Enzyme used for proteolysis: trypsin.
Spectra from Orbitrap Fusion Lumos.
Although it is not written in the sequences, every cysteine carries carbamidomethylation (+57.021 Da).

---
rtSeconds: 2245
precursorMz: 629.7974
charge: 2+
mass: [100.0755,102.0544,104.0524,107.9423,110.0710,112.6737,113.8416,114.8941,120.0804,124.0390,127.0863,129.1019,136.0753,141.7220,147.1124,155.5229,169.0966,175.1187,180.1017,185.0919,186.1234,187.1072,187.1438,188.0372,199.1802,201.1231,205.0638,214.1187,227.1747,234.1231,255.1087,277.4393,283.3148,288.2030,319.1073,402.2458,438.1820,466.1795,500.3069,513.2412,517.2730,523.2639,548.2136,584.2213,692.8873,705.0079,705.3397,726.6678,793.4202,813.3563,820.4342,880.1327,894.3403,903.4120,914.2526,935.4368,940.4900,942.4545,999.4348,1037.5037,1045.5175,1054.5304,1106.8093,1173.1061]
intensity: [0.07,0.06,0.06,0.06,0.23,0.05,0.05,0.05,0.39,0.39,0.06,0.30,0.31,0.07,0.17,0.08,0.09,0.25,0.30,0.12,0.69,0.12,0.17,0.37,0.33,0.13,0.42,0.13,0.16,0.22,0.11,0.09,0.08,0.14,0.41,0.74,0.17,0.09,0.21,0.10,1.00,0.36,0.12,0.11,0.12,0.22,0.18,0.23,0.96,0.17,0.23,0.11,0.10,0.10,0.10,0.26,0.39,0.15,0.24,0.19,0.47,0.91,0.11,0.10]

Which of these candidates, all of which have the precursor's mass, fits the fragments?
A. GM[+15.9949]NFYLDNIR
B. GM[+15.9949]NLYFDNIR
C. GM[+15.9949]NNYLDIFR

Answer A: GM[+15.9949]NFYLDNIR. Matches (b and y ions) = 10 for A, 8 for B and 5 for C.

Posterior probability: 0.99
Matched peaks: immonium M 104.0524, immonium F 120.0804, immonium Y 136.0753, y1+ 175.1187, b2+ 205.0638, b3-CH4SO+ 255.1087, y2+ 288.2030, b3+ 319.1073, y3+ 402.2458, a4+ 438.1820, b4+ 466.1795, y4+ 517.2730, y6+ 793.4202, y7+ 940.4900, y8-NH3+ 1037.5037, y8+ 1054.5304